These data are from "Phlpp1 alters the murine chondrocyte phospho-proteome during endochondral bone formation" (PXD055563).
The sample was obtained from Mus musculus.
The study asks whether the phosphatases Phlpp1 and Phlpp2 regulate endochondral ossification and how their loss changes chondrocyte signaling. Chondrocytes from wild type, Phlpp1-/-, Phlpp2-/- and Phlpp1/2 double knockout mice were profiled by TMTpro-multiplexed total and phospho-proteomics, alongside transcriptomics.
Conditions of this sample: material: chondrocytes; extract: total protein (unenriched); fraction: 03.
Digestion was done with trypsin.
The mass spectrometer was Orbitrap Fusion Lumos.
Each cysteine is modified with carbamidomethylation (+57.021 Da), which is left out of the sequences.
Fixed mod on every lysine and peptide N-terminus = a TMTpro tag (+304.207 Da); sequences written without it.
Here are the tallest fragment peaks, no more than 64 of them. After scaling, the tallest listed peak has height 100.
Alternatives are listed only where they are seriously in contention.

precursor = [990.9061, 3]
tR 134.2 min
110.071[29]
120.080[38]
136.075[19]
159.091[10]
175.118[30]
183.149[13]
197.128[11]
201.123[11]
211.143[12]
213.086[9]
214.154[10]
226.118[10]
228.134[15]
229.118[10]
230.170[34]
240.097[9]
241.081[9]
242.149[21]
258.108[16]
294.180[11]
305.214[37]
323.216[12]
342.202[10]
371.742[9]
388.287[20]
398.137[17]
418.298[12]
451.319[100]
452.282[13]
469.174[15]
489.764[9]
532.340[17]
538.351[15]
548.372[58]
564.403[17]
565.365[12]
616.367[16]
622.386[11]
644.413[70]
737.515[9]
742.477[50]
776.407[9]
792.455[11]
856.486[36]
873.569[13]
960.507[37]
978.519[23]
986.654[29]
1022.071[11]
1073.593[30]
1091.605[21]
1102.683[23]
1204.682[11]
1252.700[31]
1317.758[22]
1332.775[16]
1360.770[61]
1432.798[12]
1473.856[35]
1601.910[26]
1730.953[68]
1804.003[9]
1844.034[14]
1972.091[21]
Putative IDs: {"FLGPDGSLLLDLLQLAEEPPPK": "99%"}
Modifications: only the fixed ones
Molecular formula: C126[13C]14H226N26[15N]4O39
Error: -0.3 ppm
Matched intensity: 34%
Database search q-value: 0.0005
Species: Mus musculus
Precursor neutral mass: 2969.696 Da
Residues the ladder does not order: P4-S7, L10-D11, L12-E18
Identified fragments: y1 = 451.319; y2 = 548.372; y3++ = 323.216; y4 = 742.477; y4++ = 371.742; b1 = 452.282; b2 = 565.365; b3 = 622.386; b7 = 978.519; b8 = 1091.605; b9 = 1204.682; b11 = 1432.798; b7-H2O = 960.507; b8-H2O = 1073.593; int(LLD) = 342.202; immonium F = 120.080; tag ion = 305.214